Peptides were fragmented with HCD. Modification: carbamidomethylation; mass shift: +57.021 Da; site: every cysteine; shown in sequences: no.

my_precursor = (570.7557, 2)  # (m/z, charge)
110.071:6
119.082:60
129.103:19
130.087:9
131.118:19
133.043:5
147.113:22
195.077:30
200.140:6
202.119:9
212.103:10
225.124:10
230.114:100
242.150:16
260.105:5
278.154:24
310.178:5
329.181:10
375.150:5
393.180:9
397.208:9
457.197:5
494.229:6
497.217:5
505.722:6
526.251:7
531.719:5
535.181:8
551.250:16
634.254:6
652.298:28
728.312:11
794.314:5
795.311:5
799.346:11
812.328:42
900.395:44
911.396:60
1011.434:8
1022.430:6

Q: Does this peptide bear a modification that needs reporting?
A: Negative.

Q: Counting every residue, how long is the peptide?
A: Number of residues: 10.

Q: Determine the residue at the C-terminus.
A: Lysine, written K.

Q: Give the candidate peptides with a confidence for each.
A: TQVCTGTDMK, probability 0.99

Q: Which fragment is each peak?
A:
b2 230.11
y8 911.40
y7 812.33
y6 652.30
y2 278.15
y1 147.11
y1-H2O 129.10
y5 551.25
b3 329.18
b2-H2O 212.10
y1-NH3 130.09
y3 393.18
a2 202.12
y4 494.23
y9-NH3 1022.43
immonium C(cam) 133.04
internal TGTD 375.15
internal VC 260.11
y7-H2O 794.31

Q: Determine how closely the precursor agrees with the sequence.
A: The error is +1.5 ppm relative to the theoretical m/z of 570.7548.